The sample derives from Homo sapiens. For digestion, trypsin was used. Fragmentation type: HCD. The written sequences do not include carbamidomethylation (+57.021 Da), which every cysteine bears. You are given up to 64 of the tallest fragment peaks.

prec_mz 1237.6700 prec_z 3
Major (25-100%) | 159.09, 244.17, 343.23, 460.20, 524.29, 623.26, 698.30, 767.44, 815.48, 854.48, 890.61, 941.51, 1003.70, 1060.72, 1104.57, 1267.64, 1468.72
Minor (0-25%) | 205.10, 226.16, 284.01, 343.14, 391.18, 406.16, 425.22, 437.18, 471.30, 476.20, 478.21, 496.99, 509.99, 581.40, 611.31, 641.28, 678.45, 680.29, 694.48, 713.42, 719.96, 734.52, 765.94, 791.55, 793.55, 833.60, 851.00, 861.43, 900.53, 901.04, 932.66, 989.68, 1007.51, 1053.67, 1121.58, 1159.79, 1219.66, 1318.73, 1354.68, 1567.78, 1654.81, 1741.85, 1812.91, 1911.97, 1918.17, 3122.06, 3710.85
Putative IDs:
1) GFWSYGPVILVVLVVAVVASSVNSYYSSPAQQVPK, probability 99%
Calculated mass: 3709.9760 Da
Precursor mass error: +3.3 ppm
Intensity explained: 68%
Source protein: Torsin-1A-interacting protein 2 (TOR1AIP2, Q8NFQ8)
Protein positions: 214-248
Organism: Homo sapiens
Precursor neutral mass: 3709.988 Da
Identified fragments:
767.44,y7
244.17,y2
159.09,immonium W
1468.72,y13
941.51,y9
1104.57,y10
854.48,y8
623.26,b5-H2O
698.30,b6
1267.64,y11
343.23,y3
524.29,int. PAQQV
460.20,b4-H2O
391.18,b3
680.29,b6-H2O
471.30,y4
437.18,int. WSY
1741.85,y16
641.28,b5
1654.81,y15
1567.78,y14
1354.68,y12
226.16,y2-H2O
1812.91,y17
478.21,b4
425.22,int. PAQQ
205.10,b2
1007.51,b9
1318.73,b12
1911.97,y18
1219.66,b11